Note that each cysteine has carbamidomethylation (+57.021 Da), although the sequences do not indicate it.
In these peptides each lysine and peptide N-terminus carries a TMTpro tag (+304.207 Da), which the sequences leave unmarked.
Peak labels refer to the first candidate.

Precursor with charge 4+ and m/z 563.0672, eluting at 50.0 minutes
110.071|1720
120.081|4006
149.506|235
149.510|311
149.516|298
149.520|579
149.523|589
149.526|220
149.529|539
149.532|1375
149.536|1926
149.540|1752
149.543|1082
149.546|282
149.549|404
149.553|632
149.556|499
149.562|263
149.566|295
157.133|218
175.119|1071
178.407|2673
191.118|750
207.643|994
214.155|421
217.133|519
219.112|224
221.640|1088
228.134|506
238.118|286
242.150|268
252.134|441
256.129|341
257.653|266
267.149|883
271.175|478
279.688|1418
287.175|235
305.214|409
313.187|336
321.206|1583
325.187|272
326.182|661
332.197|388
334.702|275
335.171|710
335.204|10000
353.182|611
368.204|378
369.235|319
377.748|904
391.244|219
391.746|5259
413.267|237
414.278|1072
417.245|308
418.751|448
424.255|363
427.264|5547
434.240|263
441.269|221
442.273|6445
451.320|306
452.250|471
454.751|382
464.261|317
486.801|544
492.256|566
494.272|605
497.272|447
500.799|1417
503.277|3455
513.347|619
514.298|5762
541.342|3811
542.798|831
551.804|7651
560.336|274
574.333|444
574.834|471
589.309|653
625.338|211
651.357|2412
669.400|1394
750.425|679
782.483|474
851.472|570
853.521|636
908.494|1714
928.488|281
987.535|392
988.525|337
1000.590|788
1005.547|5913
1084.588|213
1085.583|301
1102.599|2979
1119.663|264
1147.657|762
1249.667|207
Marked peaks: y1 +R 175.119, y3 +LE 417.245, y4 +P 514.298, y4(2+) 257.653, y5 +H 651.357, y5(2+) 326.182, y6 +V 750.425, y7 +T 851.472, y8 +G 908.494, y8(2+) 454.751, y9 +P 1005.547, y9(2+) 503.277, y10 +P 1102.599, y10(2+) 551.804, y10(3+) 368.204, y11 +F 1249.667, y11(2+) 625.338, b1 +H 442.273, b1(2+) 221.640, b2 +V 541.342, b2(2+) 271.175, b3 +Q 669.400, b3(2+) 335.204, b4 +L 782.483, b4(2+) 391.746, b5 +A 853.521, b5(2+) 427.264, b6 +F 1000.590, b6(2+) 500.799, b7 +F 1147.657, b7(2+) 574.333, y4-17 497.272, y9-18 987.535, y9-17 988.525, y9-18(2+) 494.272, y10-18 1084.588, y10-17 1085.583, y10-18(2+) 542.798, b5-17(2+) 418.751, a1 414.278, a2 513.347, a7 1119.663, internal AF-28 191.118, internal QL-28 214.155, internal AF 219.112, internal VQ 228.134, internal PGT-18 238.118, internal QL 242.150, internal PPG 252.134, internal PGT 256.129, internal QLA 313.187, internal LAF 332.197, internal PPGT 353.182, internal PPGTV 452.250, internal PGTVH 492.256, internal PPGTVH 589.309, H immonium 110.071, F immonium 120.081, tag ion 305.214, b7(2+) iso1 574.834
Best hit: HVQLAFFPPGTVHPLER
Est. probability: 0.99
Mods: only the fixed ones
Molecular formula: C100[13C]7H162N26[15N]2O25
Theoretical neutral mass: 2248.2441 Da
Bond coverage: 15 of 16
Organism: Homo sapiens
Observed mass: 2248.240 Da

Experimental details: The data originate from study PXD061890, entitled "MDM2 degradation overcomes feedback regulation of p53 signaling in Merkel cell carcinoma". This sample is of Homo sapiens origin. Proteins were subjected to digestion with trypsin. Precursors were fragmented using HCD; instrument: Orbitrap Fusion Lumos.